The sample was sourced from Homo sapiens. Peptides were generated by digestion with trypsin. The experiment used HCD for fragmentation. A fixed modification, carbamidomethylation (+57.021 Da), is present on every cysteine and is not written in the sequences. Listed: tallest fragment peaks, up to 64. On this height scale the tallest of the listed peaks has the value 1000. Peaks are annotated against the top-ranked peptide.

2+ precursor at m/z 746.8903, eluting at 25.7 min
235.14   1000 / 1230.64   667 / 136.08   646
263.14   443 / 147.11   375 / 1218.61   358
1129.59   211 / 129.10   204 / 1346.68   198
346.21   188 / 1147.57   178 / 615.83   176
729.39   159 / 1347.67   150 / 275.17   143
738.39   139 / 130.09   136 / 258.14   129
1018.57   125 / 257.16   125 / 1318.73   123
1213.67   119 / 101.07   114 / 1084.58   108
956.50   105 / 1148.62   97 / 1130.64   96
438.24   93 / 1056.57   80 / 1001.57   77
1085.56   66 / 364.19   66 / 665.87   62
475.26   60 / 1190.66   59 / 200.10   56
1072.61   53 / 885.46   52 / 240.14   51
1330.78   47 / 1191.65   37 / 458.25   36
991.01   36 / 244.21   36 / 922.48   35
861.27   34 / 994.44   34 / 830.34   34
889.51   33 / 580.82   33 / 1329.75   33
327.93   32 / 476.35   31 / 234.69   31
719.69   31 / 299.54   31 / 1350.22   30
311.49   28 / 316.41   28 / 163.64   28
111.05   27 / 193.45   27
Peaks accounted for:
147.11  y1
275.17  y2
346.21  y3
475.26  y4
1129.59  y10
1230.64  y11
615.83  y11++
263.14  b2
364.19  b3
1147.57  b10
1218.61  b11
1346.68  b12
129.10  y1-H2O
130.09  y1-NH3
257.16  y2-H2O
258.14  y2-NH3
235.14  a2
738.39  precursor-NH3++
200.10  AQ internal
101.07  imm Q
136.08  imm Y
Candidate: YVTGAQRLEEAQK
Confidence in the match: very strong, 99%
Molecular formula: C64H105N19O22 | Monoisotopic mass: 1491.7682 Da | Precursor mass error: -1.4 ppm | Explained intensity: 70% | Cleavages seen: 6 of 12 | Source protein: Centromere/kinetochore protein zw10 homolog (ZW10, O43264) | Order taken from the database: Y1-V2, G4-E9